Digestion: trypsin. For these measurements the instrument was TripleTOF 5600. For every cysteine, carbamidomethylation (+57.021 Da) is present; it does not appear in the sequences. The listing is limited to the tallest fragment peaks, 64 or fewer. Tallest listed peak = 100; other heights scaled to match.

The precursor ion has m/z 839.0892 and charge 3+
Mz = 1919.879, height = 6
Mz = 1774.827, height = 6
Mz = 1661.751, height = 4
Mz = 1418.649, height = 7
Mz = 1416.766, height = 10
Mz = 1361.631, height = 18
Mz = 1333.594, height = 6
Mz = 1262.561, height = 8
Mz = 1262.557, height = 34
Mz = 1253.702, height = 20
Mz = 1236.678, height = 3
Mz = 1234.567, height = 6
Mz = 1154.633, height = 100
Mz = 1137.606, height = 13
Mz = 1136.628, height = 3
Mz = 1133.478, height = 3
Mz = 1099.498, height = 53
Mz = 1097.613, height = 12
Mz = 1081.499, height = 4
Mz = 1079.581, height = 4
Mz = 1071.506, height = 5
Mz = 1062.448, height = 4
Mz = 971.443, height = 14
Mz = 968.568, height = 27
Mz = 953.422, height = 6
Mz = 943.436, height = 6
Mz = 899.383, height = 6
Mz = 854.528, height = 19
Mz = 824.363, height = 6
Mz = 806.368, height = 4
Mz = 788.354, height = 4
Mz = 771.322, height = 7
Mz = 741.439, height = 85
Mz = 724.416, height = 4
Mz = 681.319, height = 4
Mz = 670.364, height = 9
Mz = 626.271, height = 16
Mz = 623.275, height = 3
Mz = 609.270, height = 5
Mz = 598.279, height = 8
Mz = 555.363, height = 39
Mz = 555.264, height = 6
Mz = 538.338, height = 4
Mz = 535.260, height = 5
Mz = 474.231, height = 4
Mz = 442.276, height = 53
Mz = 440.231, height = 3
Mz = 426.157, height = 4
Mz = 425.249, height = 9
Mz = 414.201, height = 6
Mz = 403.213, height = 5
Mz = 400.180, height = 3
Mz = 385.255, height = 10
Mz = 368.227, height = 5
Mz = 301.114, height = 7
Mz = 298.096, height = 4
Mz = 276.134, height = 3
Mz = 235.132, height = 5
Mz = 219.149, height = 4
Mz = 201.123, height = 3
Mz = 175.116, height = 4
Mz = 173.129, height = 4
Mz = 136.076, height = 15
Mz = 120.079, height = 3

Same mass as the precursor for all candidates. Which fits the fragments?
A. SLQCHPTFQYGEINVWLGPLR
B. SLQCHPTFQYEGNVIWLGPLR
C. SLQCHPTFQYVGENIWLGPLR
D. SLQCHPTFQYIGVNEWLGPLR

C, i.e. SLQCHPTFQYVGENIWLGPLR. Count of matched b and y ions: 14 for A, 16 for B, 22 for C and 14 for D.

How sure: very strong
Fragment matches: 120.079 [immonium F], 136.076 [immonium Y], 173.129 [a(2)+], 175.116 [y(1)+], 201.123 [b(2)+], 276.134 [internal-FQ], 298.096 [internal-CH], 301.114 [internal-GEN], 368.227 [y(3)-NH3+], 385.255 [y(3)+], 400.180 [internal-VGEN], 414.201 [internal-GENI], 425.249 [y(4)-NH3+], 426.157 [internal-QCH], 442.276 [y(4)+], 538.338 [y(5)-NH3+], 555.363 [y(5)+], 598.279 [a(5)+], 623.275 [b(10)-NH3++], 626.271 [b(5)+], 681.319 [b(11)++], 724.416 [y(6)-NH3+], 741.439 [y(6)+], 806.368 [b(7)-H2O+], 824.363 [b(7)+], 854.528 [y(7)+], 953.422 [b(8)-H2O+], 968.568 [y(8)+], 971.443 [b(8)+], 1071.506 [a(9)+], 1081.499 [b(9)-H2O+], 1097.613 [y(9)+], 1099.498 [b(9)+], 1136.628 [y(10)-H2O+], 1137.606 [y(10)-NH3+], 1154.633 [y(10)+], 1234.567 [a(10)+], 1236.678 [y(11)-NH3+], 1253.702 [y(11)+], 1262.561 [b(10)+], 1361.631 [b(11)+], 1416.766 [y(12)+], 1418.649 [b(12)+], 1661.751 [b(14)+], 1774.827 [b(15)+]